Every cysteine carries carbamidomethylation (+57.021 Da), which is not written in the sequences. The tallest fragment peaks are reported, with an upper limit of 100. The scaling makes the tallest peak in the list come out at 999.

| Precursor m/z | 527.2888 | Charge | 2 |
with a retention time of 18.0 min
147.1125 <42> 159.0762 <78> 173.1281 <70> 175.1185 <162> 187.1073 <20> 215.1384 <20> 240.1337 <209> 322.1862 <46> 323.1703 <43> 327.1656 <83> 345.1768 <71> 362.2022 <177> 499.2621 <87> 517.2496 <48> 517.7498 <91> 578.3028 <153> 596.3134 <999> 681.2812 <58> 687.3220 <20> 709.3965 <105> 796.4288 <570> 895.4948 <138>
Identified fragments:
147.1125 → y(1) +K
362.2022 → y(4) +GTG
499.2621 → y(5) +H
596.3134 → y(6) +P
709.3965 → y(7) +L
796.4288 → y(8) +S
895.4948 → y(9) +V
159.0762 → b(2) +GT
345.1768 → b(4) +VS
187.1073 → y(2)-NH3
578.3028 → y(6)-H2O
240.1337 → b(3)-H2O
327.1656 → b(4)-H2O
Peptide call: GTVSLPHGTGK
Posterior probability: 0.99
Elemental formula: C45H76N14O15
Monoisotopic mass: 1052.5615 Da
Precursor error: +1.5 ppm
Share of listed intensity explained: 83%
Backbone bonds with an ion: 7 of 10
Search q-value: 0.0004
Neutral mass: 1052.563 Da
Order not fixed by the main ion series: G1-T2, G8-G10

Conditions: Ancient dental calculus from individuals of the western Eurasian steppe, from the Eneolithic to the Late Bronze Age, was analysed by shotgun palaeoproteomics. The aim was to detect dietary milk proteins and their animal source, and to test whether dairying began at the start of the Early Bronze Age. Each run is one individual's calculus extract. Conditions of this sample: organism: Homo sapiens; material: dental calculus (ancient). enzyme=trypsin. Spectra were acquired on Q Exactive HF.